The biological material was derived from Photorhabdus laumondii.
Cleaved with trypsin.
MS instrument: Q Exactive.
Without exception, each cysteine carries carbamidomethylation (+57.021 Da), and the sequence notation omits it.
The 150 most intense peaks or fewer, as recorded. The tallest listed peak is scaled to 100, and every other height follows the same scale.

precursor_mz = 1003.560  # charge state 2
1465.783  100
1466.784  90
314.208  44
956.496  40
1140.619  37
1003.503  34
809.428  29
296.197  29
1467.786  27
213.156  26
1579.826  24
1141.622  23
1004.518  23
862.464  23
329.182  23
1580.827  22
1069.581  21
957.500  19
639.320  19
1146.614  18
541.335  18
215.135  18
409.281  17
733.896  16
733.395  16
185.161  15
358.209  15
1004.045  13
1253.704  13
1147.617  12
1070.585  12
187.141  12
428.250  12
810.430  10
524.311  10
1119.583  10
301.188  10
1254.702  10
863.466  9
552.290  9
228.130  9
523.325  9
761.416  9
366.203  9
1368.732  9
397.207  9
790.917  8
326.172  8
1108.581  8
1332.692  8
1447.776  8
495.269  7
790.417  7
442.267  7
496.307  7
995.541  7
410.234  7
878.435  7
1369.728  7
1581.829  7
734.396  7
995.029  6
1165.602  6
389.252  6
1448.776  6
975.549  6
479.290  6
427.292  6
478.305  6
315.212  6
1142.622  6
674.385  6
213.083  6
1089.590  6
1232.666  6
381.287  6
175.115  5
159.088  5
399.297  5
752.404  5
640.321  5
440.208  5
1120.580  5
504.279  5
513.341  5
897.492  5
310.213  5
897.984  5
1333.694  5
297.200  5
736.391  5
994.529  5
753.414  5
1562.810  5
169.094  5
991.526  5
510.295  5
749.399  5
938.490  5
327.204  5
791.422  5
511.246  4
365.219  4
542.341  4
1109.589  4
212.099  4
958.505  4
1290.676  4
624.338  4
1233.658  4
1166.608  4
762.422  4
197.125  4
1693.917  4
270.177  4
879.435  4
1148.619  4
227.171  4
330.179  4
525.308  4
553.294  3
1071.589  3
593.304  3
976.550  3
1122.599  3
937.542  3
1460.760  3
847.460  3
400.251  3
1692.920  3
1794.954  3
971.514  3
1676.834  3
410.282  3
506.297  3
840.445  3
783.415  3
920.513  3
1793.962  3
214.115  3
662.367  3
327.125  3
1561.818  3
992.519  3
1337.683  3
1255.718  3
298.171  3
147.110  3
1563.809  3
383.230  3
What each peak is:
  301.19 y3 +PGK
  358.21 y4 +G
  495.27 y5 +H
  552.29 y6 +G
  639.32 y7 +S
  752.40 y8 +L
  809.43 y9 +G
  956.50 y10 +F
  1069.58 y11 +I
  1140.62 y12 +A
  1253.70 y13 +I
  1368.73 y14 +D
  1465.78 y15 +P
  733.40 y15^2
  1579.83 y16 +N
  790.42 y16^2
  1692.92 y17 +L
  1793.96 y18 +T
  314.21 b3 +VLT
  427.29 b4 +L
  541.34 b5 +N
  937.54 b9
  938.49 y10-H2O
  1122.60 y12-H2O
  1447.78 y15-H2O
  1561.82 y16-H2O
  1562.81 y16-NH3
  296.20 b3-H2O
  409.28 b4-H2O
  523.33 b5-H2O
  524.31 b5-NH3
  736.39 b7-NH3
  920.51 b9-NH3
  399.30 a4
  513.34 a5
  187.14 int(LT-CO)
  197.13 int(LT-H2O)
  212.10 int(NP)
  213.08 int(PD)
  215.14 int(LT)
  228.13 int(LN)
  326.17 int(PDI)
  327.13 int(NPD)
  329.18 int(TLN)
  397.21 int(PDIA)
  440.21 int(LNPD)
  442.27 int(LTLN)
  510.30 int(PDIAI)
  297.20 b3-H2O 13C
  315.21 b3 13C
  410.28 b4-H2O 13C
  525.31 b5-NH3 13C
  542.34 b5 13C
  553.29 y6 13C
  640.32 y7 13C
  733.90 y15^2 13C
  734.40 y15^2 13C2
  753.41 y8 13C
  790.92 y16^2 13C
  791.42 y16^2 13C2
  810.43 y9 13C
  957.50 y10 13C
  958.51 y10 13C2
  1070.59 y11 13C
  1071.59 y11 13C2
  1141.62 y12 13C
  1142.62 y12 13C2
  1254.70 y13 13C
  1255.72 y13 13C2
  1369.73 y14 13C
  1448.78 y15-H2O 13C
  1466.78 y15 13C
  1467.79 y15 13C2
  1563.81 y16-NH3 13C
  1580.83 y16 13C
  1581.83 y16 13C2
  1693.92 y17 13C
  1794.95 y18 13C
ID: VLTLNPDIAIFGLSGHGPGK (prob. 0.99)
Modified residues: none | Elemental formula: C92H148N24O26 | Intensity explained: 67% | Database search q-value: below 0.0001 | Source protein: ABC transporter substrate-binding protein (GPY51_01635, A0A6L9JFS6) | Position in protein: 117-136 | Protein's organism: Photorhabdus laumondii | Observed mass: 2005.105 Da